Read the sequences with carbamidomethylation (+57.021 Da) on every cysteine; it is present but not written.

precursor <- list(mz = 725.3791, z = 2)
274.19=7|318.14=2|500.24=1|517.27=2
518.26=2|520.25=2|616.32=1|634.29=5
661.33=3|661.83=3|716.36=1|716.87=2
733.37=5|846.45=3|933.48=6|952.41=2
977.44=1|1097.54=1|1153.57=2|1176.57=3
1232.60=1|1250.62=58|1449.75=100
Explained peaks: 274.19 [y2 +VR], 520.25 [y4 +MD], 634.29 [y5 +N], 733.37 [y6 +V], 846.45 [y7 +L], 933.48 [y8 +S], 1153.57 [y10 +GY], 1250.62 [y11 +P], 661.33 [y12++ +A], 1176.57 [b11], 1232.60 [y11-H2O], 500.24 [b5-NH3], 716.87 [parent-NH3++], 1449.75 [parent], 318.14 [PGY internal], 518.26 [PGYSL internal], 661.83 [y12++ isotope]
Top hit: KAPGYSLVNMDVR
Confidence in the match: 99%
Next best: none
PTMs: none; Molecular formula: C63H104N18O19S; Mass error: -0.6 ppm; Bond coverage: 9 of 12; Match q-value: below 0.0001; Source protein: TonB-dependent receptor (CCNA_00210, A0A0H3C4Q2); Position in protein: 736-748; Peptide ends: one end was not made by the enzyme; Residues the ladder does not order: G4-Y5, M10-D11, V12-R13

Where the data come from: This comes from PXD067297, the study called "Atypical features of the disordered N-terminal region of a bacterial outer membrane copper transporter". Taxon: Caulobacter vibrioides NA1000. Experimental condition: strain: NA1000; medium: PYE. Digestion of the proteins employed trypsin. Instrument for these spectra: timsTOF Pro.